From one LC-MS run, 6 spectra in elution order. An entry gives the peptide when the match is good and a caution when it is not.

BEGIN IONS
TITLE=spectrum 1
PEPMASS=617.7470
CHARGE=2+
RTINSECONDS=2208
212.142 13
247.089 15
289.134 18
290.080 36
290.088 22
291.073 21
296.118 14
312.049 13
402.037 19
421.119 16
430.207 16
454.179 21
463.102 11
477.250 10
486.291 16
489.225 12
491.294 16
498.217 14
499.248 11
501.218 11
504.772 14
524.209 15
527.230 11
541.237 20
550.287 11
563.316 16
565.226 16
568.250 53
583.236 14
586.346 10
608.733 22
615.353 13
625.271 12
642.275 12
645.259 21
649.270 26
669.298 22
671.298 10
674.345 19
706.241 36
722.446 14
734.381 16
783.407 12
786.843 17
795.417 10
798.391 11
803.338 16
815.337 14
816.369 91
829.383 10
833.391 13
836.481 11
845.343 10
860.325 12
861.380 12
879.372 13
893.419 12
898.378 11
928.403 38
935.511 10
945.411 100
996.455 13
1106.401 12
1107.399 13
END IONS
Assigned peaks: 568.250 is y5; 669.298 is y6 +T; 816.369 is y7 +F; 945.411 is y8 +E; 290.080 is b2 +C(cam)E; 289.134 is y2-H2O
Peptide matches: {"C(cam)EEFTFGGC(cam)K": "90%"}
Molecular formula: C52H75N13O18S2
Cleavages seen: 4 of 9
Order not shown by the fragments: C1-E2, F6-K10

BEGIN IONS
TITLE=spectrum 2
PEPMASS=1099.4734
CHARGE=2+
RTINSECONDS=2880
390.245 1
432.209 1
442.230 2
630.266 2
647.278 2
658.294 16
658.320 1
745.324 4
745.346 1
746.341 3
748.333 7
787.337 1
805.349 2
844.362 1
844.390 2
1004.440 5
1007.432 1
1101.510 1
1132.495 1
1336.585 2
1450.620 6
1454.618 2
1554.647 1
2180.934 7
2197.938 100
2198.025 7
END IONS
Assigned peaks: 432.209 is y3 +C(cam)PR; 658.294 is y5 +PE; 745.324 is y6 +S; 844.390 is y7 +V; 1004.440 is y8 +C(cam); 1132.495 is y9 +Q; 1336.585 is y11 +GF; 1450.620 is y13 +GG; 647.278 is b6; 748.333 is b7 +T; 805.349 is b8 +G; 630.266 is b6-NH3; 787.337 is b8-H2O; 844.362 is b9-H2O; 2197.938 is precursor
Peptide matches: {"GTTC(cam)INTGGGFQC(cam)VSPEC(cam)PR": "99%"}
Molecular formula: C88H140N28O32S3
Cleavages seen: 10 of 19
Order not shown by the fragments: G1-N6, G10-F11, P16-E17, C18-R20

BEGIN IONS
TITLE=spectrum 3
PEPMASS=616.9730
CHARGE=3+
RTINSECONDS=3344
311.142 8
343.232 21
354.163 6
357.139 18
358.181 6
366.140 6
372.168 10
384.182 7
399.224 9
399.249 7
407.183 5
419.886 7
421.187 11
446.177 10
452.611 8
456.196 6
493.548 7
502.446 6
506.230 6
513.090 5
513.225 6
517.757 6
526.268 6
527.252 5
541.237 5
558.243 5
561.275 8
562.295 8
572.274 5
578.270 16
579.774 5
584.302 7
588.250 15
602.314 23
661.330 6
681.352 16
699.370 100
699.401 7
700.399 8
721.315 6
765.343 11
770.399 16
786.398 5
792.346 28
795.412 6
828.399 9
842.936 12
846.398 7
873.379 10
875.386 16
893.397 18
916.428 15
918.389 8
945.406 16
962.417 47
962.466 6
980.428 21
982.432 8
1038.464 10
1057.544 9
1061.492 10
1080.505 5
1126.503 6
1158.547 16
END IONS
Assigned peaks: 343.232 is y3 +PVK; 602.314 is y6 +GSD; 699.370 is y7 +P; 770.399 is y8 +A; 1057.544 is y11 +TSV; 792.346 is b6; 893.397 is b7 +T; 980.428 is b8 +S; 584.302 is y6-H2O; 681.352 is y7-H2O; 588.250 is b5-H2O; 875.386 is b7-H2O; 962.417 is b8-H2O; 1061.492 is b9-H2O; 357.139 is int. PGSD; 372.168 is int. FSH; 558.243 is int. FSHW
Peptide matches: {"AYFSHWTSVAPGSDPVK": "90%"}
Molecular formula: C86H121N21O25
Cleavages seen: 7 of 16
Order not shown by the fragments: A1-W6, G12-D14, P15-K17

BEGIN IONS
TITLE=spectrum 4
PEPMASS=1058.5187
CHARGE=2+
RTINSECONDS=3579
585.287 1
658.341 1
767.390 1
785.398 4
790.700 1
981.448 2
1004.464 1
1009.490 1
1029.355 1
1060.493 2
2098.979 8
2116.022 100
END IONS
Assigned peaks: 785.398 is b8; 767.390 is b8-H2O; 2116.022 is precursor
Peptide matches: {"VTGEGELVSIQHEYNIDGR": "60%"}

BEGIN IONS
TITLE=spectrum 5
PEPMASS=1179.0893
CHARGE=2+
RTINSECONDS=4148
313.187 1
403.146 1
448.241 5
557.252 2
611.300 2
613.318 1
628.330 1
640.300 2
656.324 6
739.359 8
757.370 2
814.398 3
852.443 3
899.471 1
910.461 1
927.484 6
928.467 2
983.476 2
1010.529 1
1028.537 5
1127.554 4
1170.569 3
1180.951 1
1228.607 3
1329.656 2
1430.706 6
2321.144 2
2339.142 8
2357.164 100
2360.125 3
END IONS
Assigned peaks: 448.241 is y4; 611.300 is y5 +Y; 739.359 is y6 +Q; 852.443 is y7 +L; 1127.554 is y10 +SST; 1228.607 is y11 +T; 1329.656 is y12 +T; 1430.706 is y13 +T; 313.187 is b3 +VNV; 557.252 is b5 +DE; 656.324 is b6 +V; 757.370 is b7 +T; 814.398 is b8 +G; 927.484 is b9 +L; 1028.537 is b10 +T; 910.461 is b9-NH3; 1010.529 is b10-H2O; 628.330 is a6; 1170.569 is precursor-NH3++; 2357.164 is precursor
Peptide matches: {"VNVDEVTGLTTTSSTLQYTAEK": "99%"}
Molecular formula: C100H165N25O40
Cleavages seen: 13 of 21
Order not shown by the fragments: V1-V3, D4-E5, S13-T15, T19-K22

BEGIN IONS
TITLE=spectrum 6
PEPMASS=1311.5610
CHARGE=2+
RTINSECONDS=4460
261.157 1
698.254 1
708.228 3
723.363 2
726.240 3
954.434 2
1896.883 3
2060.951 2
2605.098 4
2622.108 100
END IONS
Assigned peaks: 261.157 is y3 +GGK; 723.363 is y7; 954.434 is y9 +C(cam)A; 1896.883 is y18; 726.240 is b6; 708.228 is b6-H2O; 2622.108 is precursor
Peptide matches: {"AC(cam)DESYPGQITDTMVC(cam)AGYLEGGK": "60%"}

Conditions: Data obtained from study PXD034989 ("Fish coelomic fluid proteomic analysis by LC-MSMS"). The peptides come from proteins digested with trypsin. Mass spectrometer: timsTOF Pro.